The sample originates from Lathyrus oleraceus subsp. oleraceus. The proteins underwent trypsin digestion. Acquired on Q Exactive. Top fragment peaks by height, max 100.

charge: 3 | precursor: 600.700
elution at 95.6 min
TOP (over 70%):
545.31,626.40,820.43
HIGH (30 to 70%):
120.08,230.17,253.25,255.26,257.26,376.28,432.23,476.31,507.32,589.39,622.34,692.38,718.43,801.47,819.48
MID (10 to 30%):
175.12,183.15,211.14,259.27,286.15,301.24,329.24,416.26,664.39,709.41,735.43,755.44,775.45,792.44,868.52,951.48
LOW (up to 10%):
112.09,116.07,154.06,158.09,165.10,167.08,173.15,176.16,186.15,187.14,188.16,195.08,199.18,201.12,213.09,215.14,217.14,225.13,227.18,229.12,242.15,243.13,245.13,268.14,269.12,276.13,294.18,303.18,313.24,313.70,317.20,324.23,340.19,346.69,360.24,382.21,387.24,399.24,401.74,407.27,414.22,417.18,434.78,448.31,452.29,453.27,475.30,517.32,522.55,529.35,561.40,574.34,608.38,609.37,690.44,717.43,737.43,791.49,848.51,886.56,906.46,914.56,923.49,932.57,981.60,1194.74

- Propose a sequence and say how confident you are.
  [TMT6plex]-VFIETILEPLIQR 99%

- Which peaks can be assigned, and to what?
  112.09 Imm-R-17; 120.08 Imm-F; 158.09 y1-17; 175.12 y1; 230.17 intact tag; 286.15 y2-17; 301.24 a1; 303.18 y2; 313.70 y5^2; 324.23 internal-PLI; 329.24 b1; 340.19 internal-LEP; 399.24 y3-17; 416.26 y3; 448.31 a2; 452.29 internal-PLIQ; 453.27 internal-ILEP; 476.31 b2; 529.35 y4; 561.40 a3; 589.39 b3; 609.37 y5-17; 626.40 y5; 690.44 a4; 718.43 b4; 737.43 y6-18; 755.44 y6; 791.49 a5; 801.47 b5-18; 819.48 b5; 868.52 y7; 914.56 b6-18; 932.57 b6; 981.60 y8

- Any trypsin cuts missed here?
  Missed cleavages: none.

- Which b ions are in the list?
  b1, b2, b3, b4, b5 and b6.

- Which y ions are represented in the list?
  y1, y2, y3, y4, y5, y6, y7 and y8.